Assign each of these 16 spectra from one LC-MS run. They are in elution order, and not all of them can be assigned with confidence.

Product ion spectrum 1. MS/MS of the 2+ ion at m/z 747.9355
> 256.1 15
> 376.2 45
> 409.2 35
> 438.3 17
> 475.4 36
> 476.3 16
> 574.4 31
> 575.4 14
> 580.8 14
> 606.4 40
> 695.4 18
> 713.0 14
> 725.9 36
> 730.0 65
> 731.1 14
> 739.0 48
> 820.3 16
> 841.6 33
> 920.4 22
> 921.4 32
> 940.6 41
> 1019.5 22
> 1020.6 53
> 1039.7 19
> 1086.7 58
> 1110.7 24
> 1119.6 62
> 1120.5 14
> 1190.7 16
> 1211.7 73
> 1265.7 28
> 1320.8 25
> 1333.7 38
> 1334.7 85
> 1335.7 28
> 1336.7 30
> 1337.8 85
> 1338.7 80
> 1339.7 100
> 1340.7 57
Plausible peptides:
1. (+304.21)-AVVTSGSVTAAAR as its M+1 isotope | about even
Interpreted peaks: 376.2: b1, 475.4: b2, 476.3: b2 isotope, 574.4: b3, 575.4: b3 isotope, 920.4: y10, 1019.5: y11

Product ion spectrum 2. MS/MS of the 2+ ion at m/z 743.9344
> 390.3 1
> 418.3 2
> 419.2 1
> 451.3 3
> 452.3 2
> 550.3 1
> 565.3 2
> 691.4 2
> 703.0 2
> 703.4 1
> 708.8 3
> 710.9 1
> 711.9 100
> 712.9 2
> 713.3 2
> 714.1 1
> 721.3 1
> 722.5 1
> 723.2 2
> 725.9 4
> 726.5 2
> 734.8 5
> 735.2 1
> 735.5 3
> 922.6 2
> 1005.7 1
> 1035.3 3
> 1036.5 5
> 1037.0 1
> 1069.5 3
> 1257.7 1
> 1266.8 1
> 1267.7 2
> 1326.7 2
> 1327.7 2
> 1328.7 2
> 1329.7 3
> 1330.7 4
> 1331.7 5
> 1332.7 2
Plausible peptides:
1. (+304.21)-IM(+15.99)GEGQVK(+304.21) as its M+1 isotope | more likely than not
Interpreted peaks: 451.3: y1, 735.5: y4, 1035.3: b7

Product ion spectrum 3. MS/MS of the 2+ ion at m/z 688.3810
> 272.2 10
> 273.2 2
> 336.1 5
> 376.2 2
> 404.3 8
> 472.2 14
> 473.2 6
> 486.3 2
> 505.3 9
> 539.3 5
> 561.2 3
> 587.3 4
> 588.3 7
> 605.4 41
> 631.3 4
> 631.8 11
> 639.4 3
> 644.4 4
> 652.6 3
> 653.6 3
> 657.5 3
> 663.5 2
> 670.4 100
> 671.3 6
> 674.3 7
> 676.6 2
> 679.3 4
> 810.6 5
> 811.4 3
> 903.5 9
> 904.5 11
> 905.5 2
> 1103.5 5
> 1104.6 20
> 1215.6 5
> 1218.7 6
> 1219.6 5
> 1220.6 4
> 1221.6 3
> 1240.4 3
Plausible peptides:
1. (+304.21)-AGLLEDAEPR as its M+1 isotope | about even
Interpreted peaks: 272.2: y2, 376.2: b1, 472.2: y4, 587.3: y5, 631.3: a4, 903.5: b6, 1103.5: b8

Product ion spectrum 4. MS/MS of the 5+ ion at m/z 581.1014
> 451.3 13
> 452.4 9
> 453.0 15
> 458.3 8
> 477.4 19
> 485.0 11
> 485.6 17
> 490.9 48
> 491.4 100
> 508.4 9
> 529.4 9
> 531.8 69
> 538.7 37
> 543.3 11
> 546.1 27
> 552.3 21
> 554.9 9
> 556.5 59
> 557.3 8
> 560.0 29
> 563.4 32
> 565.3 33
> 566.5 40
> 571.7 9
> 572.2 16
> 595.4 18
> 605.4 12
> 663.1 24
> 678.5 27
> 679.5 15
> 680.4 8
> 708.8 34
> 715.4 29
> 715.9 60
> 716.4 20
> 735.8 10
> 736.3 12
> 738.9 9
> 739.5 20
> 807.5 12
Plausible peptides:
1. (+304.21)-QDHNGFSHQDPGFVDHVLNK(+304.21) as its M+2 isotope | more likely than not
Interpreted peaks: 451.3: y1, 565.3: y2, 678.5: y3, 679.5: y3 isotope, 715.9: y10 2+

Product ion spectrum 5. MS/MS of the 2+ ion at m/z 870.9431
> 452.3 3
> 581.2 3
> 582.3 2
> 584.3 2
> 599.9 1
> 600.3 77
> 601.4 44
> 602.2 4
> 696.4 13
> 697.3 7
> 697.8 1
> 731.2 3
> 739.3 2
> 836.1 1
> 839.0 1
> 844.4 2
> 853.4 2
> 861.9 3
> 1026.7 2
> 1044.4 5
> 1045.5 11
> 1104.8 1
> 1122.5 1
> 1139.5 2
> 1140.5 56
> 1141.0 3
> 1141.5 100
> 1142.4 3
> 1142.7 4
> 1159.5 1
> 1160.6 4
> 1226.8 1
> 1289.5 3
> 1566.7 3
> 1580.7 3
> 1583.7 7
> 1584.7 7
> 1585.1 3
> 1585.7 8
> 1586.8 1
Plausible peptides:
1. (+304.21)-FEDLSEDPGTVAR as its M+1 isotope | more likely than not
Interpreted peaks: 452.3: b1, 581.2: b2, 600.3: y6, 696.4: b3, 844.4: y8, 1044.4: y10, 1122.5: b7-H2O, 1140.5: b7, 1141.5: y11-H2O, 1142.4: y11-H2O isotope

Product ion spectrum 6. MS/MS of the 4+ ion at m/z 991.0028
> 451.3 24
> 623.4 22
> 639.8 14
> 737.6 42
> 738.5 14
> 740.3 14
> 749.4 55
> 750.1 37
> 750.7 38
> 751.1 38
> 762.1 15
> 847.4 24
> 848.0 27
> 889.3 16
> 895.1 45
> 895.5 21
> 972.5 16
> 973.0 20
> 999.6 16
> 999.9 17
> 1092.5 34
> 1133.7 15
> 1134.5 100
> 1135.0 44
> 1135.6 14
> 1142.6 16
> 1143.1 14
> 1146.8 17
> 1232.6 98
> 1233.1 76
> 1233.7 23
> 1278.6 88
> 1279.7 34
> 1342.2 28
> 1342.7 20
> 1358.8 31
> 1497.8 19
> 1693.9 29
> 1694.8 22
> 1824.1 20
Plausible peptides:
1. (+304.21)-GAGDEEGGDWPC(+57.02)AAGTK(+304.21)PVPSQDGYLGTQK(+304.21) | about even
Interpreted peaks: 451.3: y1, 639.8: b10 2+, 737.6: y4, 738.5: y4 isotope, 749.4: y11 2+, 762.1: y16 3+, 847.4: y13 2+, 895.1: y20 3+, 1092.5: b9, 1133.7: y16-H2O 2+, 1134.5: b17 2+, 1142.6: y16 2+, 1232.6: b19 2+, 1278.6: b10, 1279.7: b10 isotope, 1342.2: y20 2+, 1497.8: y11, 1693.9: y13, 1694.8: y13 isotope

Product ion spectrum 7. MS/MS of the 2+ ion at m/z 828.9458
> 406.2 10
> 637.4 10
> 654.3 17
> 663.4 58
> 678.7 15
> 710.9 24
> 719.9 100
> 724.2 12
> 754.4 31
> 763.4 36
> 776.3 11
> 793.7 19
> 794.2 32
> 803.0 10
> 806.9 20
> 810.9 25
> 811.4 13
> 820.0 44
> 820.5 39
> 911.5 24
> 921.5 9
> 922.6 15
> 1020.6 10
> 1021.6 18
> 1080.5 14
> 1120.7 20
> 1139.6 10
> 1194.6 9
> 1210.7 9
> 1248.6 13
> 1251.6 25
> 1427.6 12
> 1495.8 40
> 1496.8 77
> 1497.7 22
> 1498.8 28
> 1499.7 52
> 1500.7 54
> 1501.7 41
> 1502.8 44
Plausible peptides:
1. (+304.21)-TGN(+0.98)GTWVVQSFR | less likely
2. (+304.21)-TGNGTWVVQ(+0.98)SFR | less likely
Interpreted peaks (top candidate): 406.2: b1, 820.0: prec-H2O 2+, 921.5: y7, 922.6: b6, 1021.6: b7, 1120.7: b8, 1194.6: y10, 1248.6: b9, 1251.6: y11

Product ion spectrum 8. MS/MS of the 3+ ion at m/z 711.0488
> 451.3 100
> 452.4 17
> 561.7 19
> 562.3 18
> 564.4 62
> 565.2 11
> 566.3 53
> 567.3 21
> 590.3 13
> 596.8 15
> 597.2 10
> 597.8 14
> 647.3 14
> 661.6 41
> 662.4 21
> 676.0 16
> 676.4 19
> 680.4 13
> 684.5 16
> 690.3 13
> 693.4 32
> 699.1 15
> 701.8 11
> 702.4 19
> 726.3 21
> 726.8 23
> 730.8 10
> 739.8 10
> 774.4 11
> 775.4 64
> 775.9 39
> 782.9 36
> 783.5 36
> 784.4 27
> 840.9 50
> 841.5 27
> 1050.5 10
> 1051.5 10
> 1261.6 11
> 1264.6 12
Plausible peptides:
1. (+304.21)-VC(+57.02)SAAGSIAAEELDK(+304.21) as its M+2 isotope | less likely
Interpreted peaks: 451.3: y1, 452.4: y1 isotope, 561.7: b9 2+, 564.4: b2, 565.2: b2 isotope, 566.3: y2, 567.3: y2 isotope, 596.8: y8 2+ or b10 2+, 661.6: b11 2+, 662.4: y3-NH3, 726.3: b12 2+, 739.8: y12 2+, 775.4: b5-H2O, 782.9: b13 2+, 783.5: y13 2+, 1050.5: b8

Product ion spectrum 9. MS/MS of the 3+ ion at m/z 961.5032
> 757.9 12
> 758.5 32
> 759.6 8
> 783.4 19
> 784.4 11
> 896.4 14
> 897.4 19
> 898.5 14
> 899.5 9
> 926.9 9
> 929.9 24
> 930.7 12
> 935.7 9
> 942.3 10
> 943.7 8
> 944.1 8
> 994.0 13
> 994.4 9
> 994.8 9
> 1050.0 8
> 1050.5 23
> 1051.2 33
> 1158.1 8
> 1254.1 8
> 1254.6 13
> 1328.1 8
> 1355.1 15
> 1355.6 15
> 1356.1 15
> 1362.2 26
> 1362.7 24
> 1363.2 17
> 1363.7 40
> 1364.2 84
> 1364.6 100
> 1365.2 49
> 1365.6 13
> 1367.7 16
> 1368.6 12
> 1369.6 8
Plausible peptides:
1. (+304.21)-ALYEDEQVDLAK(+304.21)DTIAYC(+57.02)R as its M+1 isotope | more likely than not
Interpreted peaks: 757.9: y10 2+, 783.4: y6, 784.4: y6 isotope, 896.4: b5, 994.0: y14 2+, 1050.0: b13 2+, 1051.2: y15 2+, 1254.1: y18 2+, 1367.7: b9, 1368.6: b9 isotope

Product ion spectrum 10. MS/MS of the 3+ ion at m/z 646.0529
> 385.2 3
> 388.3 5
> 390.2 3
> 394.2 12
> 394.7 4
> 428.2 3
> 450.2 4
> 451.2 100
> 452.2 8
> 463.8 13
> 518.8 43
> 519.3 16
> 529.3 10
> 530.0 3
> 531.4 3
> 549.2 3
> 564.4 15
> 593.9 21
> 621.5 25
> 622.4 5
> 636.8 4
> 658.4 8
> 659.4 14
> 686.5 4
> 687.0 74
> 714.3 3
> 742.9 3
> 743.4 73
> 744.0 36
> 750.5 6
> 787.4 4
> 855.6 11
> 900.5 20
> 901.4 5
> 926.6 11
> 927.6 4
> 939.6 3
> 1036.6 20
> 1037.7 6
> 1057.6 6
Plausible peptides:
1. (+304.21)-LIQPVAMEEGLK(+304.21) | almost certain
Calculated mass: 1935.1360 Da
Backbone bonds with an ion: 9 of 11
Organism: Streptomyces formicae
Residues the ladder does not order: L1-I2, P4-V5
Interpreted peaks: 451.2: y1, 452.2: y1 isotope, 463.8: b6 2+, 529.3: b7 2+, 531.4: b2, 564.4: y2, 593.9: b8 2+, 621.5: y3, 622.4: y3 isotope, 658.4: b9 2+, 659.4: b3, 687.0: b10 2+, 743.4: b11 2+, 750.5: y4, 855.6: b5, 926.6: b6, 927.6: b6 isotope, 1057.6: b7

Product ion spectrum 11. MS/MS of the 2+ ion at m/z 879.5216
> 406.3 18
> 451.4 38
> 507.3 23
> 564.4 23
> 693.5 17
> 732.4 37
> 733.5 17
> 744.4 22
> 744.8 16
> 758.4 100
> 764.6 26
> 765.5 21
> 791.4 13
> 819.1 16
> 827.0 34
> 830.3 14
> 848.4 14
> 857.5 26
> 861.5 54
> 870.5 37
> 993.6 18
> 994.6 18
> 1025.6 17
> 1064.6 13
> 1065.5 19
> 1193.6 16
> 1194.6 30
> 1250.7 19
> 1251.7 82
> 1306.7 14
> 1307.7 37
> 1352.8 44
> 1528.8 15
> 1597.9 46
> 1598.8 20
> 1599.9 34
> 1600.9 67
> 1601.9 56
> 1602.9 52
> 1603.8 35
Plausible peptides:
1. (+304.21)-TTPEFLAELK(+304.21) as its M+1 isotope | almost certain
Calculated mass: 1756.0268 Da
Backbone bonds with an ion: 7 of 9
Organism: Streptomyces formicae
Residues the ladder does not order: P3-E4, F5-L6
Interpreted peaks: 406.3: b1, 451.4: y1, 507.3: b2, 564.4: y2, 693.5: y3, 733.5: b4, 764.6: y4, 870.5: prec-H2O 2+, 993.6: b6, 1064.6: b7, 1193.6: b8, 1250.7: y8, 1306.7: b9

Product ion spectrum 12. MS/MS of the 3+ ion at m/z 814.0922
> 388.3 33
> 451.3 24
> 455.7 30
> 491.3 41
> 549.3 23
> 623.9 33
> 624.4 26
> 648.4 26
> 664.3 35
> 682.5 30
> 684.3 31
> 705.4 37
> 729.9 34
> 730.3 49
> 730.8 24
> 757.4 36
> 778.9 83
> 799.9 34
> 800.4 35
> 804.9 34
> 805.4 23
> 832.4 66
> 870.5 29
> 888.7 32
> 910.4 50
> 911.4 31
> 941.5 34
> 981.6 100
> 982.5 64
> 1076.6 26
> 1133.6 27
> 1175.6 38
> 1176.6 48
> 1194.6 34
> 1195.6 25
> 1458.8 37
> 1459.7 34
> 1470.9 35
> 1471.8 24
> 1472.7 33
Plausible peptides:
1. (+304.21)-AAGSGYVAPSVVNNALDC(+57.02)LTR as its M+1 isotope | highly likely
Calculated mass: 2438.2548 Da
Backbone bonds with an ion: 9 of 20
Organism: Streptomyces formicae
Residues the ladder does not order: A1-G5, Y6-V7, P9-V11, N13-A15, C18-T20
Interpreted peaks: 455.7: b7 2+, 549.3: y4, 623.9: b11-H2O 2+, 648.4: b5, 664.3: y5, 682.5: b12 2+, 729.9: y13 2+, 832.4: b15 2+, 888.7: b16 2+, 910.4: b7, 911.4: b7 isotope, 981.6: b8, 982.5: b8 isotope, 1076.6: y9, 1133.6: b20 2+, 1175.6: y10, 1458.8: y13, 1459.7: y13 isotope

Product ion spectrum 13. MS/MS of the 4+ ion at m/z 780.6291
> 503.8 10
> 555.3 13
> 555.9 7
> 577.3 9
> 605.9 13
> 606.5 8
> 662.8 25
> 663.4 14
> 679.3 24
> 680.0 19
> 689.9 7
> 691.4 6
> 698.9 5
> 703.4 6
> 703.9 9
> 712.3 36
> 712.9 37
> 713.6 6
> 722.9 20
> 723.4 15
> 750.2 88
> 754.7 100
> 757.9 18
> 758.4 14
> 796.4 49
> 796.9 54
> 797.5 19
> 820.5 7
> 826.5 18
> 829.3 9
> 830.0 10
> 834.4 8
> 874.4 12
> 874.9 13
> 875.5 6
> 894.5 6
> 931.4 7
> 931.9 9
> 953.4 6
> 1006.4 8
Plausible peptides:
1. (+304.21)-ISQGSGIWMLTDAEITEM(+15.99)VEAC(+57.02)AER as its M+2 isotope | about even
Interpreted peaks: 555.9: y9 2+, 662.8: y11 2+, 820.5: y14 2+, 834.4: y7 or b6

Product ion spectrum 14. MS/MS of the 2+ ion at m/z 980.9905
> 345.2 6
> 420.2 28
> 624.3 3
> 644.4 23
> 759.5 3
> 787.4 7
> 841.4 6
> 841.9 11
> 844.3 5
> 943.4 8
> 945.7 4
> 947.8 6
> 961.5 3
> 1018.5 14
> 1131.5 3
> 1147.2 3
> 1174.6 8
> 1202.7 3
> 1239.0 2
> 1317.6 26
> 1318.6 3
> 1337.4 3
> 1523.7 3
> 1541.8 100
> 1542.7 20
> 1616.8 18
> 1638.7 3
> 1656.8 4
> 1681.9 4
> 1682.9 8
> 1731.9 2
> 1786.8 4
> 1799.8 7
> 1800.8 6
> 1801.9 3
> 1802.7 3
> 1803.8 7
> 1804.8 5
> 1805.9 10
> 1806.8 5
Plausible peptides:
1. (+304.21)-N(+0.98)GFYGVGMADALDAVR | almost certain
Calculated mass: 1959.9685 Da
Backbone bonds with an ion: 11 of 15
Organism: Streptomyces formicae
Residues the ladder does not order: G2-F3, A11-D13, A14-V15
Interpreted peaks: 345.2: y3, 420.2: b1, 624.3: b3, 644.4: y6, 787.4: b4, 844.3: b5, 961.5: y9, 1018.5: y10, 1131.5: b8, 1174.6: y12, 1202.7: b9, 1317.6: b10, 1318.6: b10 isotope, 1523.7: y15-H2O, 1541.8: y15, 1542.7: y15 isotope, 1616.8: b13, 1786.8: b15

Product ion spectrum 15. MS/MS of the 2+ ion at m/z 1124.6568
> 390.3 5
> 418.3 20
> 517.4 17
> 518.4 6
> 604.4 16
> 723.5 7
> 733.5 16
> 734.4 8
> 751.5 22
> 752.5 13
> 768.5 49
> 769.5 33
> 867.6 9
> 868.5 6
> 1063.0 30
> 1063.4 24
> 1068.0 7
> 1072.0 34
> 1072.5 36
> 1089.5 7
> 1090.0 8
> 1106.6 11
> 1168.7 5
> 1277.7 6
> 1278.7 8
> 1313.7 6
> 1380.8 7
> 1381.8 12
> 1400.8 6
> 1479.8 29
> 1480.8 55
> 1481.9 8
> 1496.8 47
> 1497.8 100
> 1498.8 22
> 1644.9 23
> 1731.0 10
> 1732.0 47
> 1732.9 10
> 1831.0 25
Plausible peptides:
1. (+304.21)-LVSFPSGSSTLVPGALAALR as its M+1 isotope | highly likely
Calculated mass: 2246.2959 Da
Backbone bonds with an ion: 7 of 19
Organism: Streptomyces formicae
Residues the ladder does not order: P5-S8, S9-L11, P13-R20
Interpreted peaks: 390.3: a1, 418.3: b1, 517.4: b2, 518.4: b2 isotope, 604.4: b3, 723.5: a4, 733.5: b4-H2O, 734.4: b4-H2O isotope, 751.5: b4, 752.5: b4 isotope, 768.5: y8, 867.6: y9, 868.5: y9 isotope, 1168.7: y12, 1380.8: b11, 1381.8: y15-H2O, 1479.8: b12, 1496.8: y16, 1731.0: y18

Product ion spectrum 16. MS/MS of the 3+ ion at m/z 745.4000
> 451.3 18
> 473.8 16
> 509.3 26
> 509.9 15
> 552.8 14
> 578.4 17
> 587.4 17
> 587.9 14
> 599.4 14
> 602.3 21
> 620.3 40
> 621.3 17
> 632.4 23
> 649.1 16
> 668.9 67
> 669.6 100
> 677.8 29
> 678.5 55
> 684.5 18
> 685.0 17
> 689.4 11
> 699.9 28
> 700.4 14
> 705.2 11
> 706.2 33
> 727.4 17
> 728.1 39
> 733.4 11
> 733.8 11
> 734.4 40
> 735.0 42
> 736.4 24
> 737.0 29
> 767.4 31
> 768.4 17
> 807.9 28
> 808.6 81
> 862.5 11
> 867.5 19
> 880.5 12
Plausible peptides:
1. (+304.21)-TTLLNVASSYLFPSTGSAT | about even
Interpreted peaks: 602.3: y7-H2O or b3-H2O, 620.3: y7, 621.3: y7 isotope, 668.9: b10-H2O 2+, 677.8: b10 2+, 733.4: b4, 734.4: b11 2+, 767.4: y8, 768.4: y8 isotope, 880.5: y9

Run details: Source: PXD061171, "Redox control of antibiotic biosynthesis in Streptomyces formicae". Sample organism: Streptomyces formicae. Sample details: material: whole-cell biomass; medium: SFM agar; time: 5 days growth. Proteins were proteolysed with trypsin. Fragmentation: CID; instrument: Orbitrap Eclipse. Fragment masses are of low resolution, good to about 0.5 m/z.